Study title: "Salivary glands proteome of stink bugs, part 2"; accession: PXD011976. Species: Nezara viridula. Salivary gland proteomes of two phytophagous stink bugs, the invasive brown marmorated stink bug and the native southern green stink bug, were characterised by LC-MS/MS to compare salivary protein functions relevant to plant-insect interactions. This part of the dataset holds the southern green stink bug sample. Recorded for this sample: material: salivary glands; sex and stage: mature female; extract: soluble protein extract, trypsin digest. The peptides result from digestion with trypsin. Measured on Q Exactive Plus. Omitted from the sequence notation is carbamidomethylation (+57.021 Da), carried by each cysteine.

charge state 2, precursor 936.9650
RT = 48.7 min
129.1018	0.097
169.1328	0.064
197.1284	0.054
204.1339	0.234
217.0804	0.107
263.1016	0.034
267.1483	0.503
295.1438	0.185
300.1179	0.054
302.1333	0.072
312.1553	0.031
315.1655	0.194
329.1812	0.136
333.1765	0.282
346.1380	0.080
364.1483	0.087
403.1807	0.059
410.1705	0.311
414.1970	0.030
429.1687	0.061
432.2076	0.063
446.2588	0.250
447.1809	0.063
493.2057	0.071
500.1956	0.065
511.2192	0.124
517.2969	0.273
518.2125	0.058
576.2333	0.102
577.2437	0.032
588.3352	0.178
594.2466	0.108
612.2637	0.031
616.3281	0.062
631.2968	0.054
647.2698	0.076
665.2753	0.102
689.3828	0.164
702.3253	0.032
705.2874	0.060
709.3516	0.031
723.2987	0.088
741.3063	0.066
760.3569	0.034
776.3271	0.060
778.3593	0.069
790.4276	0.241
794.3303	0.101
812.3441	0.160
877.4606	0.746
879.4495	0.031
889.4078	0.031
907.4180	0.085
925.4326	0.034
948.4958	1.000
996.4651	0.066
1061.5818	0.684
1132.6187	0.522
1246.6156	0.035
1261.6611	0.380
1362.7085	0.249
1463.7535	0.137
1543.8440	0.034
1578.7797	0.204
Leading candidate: FFDTTEALASTTAAIEGK (prob. 99%)
PTMs: none
Chemical formula: C83H129N19O30
Monoisotopic mass: 1871.9153 Da
Matched intensity: 83%
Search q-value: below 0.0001
Species: Nezara viridula
Observed mass: 1871.915 Da
Annotated peaks:
129.1018	0.097 <y1-H2O>
169.1328	0.064 <none>
197.1284	0.054 <none>
204.1339	0.234 <y2>
217.0804	0.107 <int DT>
263.1016	0.034 <int FD>
267.1483	0.503 <a2>
295.1438	0.185 <b2>
300.1179	0.054 <none>
302.1333	0.072 <int TEA>
312.1553	0.031 <none>
315.1655	0.194 <y3-H2O>
329.1812	0.136 <none>
333.1765	0.282 <y3>
346.1380	0.080 <int FDT-H2O>
364.1483	0.087 <int FDT>
403.1807	0.059 <int TTEA>
410.1705	0.311 <b3>
414.1970	0.030 <none>
429.1687	0.061 <none>
432.2076	0.063 <none>
446.2588	0.250 <y4>
447.1809	0.063 <none>
493.2057	0.071 <b4-H2O>
500.1956	0.065 <none>
511.2192	0.124 <b4>
517.2969	0.273 <y5>
518.2125	0.058 <none>
576.2333	0.102 <none>
577.2437	0.032 <none>
588.3352	0.178 <y6>
594.2466	0.108 <none>
612.2637	0.031 <b5>
616.3281	0.062 <none>
631.2968	0.054 <none>
647.2698	0.076 <none>
665.2753	0.102 <none>
689.3828	0.164 <y7>
702.3253	0.032 <none>
705.2874	0.060 <none>
709.3516	0.031 <none>
723.2987	0.088 <b6-H2O>
741.3063	0.066 <b6>
760.3569	0.034 <none>
776.3271	0.060 <none>
778.3593	0.069 <none>
790.4276	0.241 <y8>
794.3303	0.101 <b7-H2O>
812.3441	0.160 <b7>
877.4606	0.746 <y9>
879.4495	0.031 <none>
889.4078	0.031 <none>
907.4180	0.085 <b8-H2O>
925.4326	0.034 <b8>
948.4958	1.000 <y10>
996.4651	0.066 <b9>
1061.5818	0.684 <y11>
1132.6187	0.522 <y12>
1246.6156	0.035 <none>
1261.6611	0.380 <y13>
1362.7085	0.249 <y14>
1463.7535	0.137 <y15>
1543.8440	0.034 <none>
1578.7797	0.204 <y16>